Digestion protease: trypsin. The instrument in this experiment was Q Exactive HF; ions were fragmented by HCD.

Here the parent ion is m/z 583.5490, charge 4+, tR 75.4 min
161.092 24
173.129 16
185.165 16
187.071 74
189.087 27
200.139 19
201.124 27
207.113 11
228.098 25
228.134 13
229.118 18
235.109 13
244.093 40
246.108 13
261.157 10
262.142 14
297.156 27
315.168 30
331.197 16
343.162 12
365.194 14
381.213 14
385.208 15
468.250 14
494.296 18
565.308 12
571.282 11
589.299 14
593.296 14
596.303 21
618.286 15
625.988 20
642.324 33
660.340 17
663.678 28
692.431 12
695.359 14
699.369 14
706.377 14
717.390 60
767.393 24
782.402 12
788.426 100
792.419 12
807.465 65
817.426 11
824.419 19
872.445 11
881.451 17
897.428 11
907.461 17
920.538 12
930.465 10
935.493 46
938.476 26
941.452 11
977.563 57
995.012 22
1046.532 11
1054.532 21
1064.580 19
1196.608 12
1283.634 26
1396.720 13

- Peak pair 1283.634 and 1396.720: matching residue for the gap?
  The distance between the peaks is 113.086, which fits the residue mass of leucine or isoleucine (L/I), 113.084.

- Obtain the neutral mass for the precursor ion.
  2330.167 Da, from (m/z − 1.00728) × 4.

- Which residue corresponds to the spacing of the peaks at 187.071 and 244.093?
  The two peaks differ by 57.022; this matches glycine (G), residue mass 57.021.

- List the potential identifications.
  {"GEGVLDINHISNFFAGIREDK": "almost certain, 99%"}

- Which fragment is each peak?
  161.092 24 ?
173.129 16 int. IS-CO
185.165 16 ?
187.071 74 b2
189.087 27 ?
200.139 19 int. IN-CO
201.124 27 int. IS
207.113 11 ?
228.098 25 ?
228.134 13 int. IN
229.118 18 int. LD
235.109 13 ?
244.093 40 b3
246.108 13 ?
261.157 10 ?
262.142 14 y2
297.156 27 ?
315.168 30 a4
331.197 16 ?
343.162 12 b4
365.194 14 int. INH
381.213 14 ?
385.208 15 int. GVLD
468.250 14 y8²⁺
494.296 18 ?
565.308 12 ?
571.282 11 b6
589.299 14 ?
593.296 14 ?
596.303 21 ?
618.286 15 ?
625.988 20 y16³⁺
642.324 33 y11²⁺
660.340 17 ?
663.678 28 y17³⁺
692.431 12 ?
695.359 14 ?
699.369 14 y6-H2O
706.377 14 ?
717.390 60 y6
767.393 24 y13²⁺
782.402 12 ?
788.426 100 y7
792.419 12 ?
807.465 65 ?
817.426 11 ?
824.419 19 y14²⁺
872.445 11 y15-NH3²⁺
881.451 17 ?
897.428 11 ?
907.461 17 ?
920.538 12 ?
930.465 10 ?
935.493 46 y8
938.476 26 y16²⁺
941.452 11 ?
977.563 57 ?
995.012 22 y17²⁺
1046.532 11 ?
1054.532 21 ?
1064.580 19 ?
1196.608 12 y10
1283.634 26 y11
1396.720 13 y12
Apparently also in the isolation window: TSGIDVVLAYK/2 at m/z 583.32, with b2 189.087, b3 246.108, y3 381.213, y4 494.296, y6 692.431, y7 807.465, y9 977.563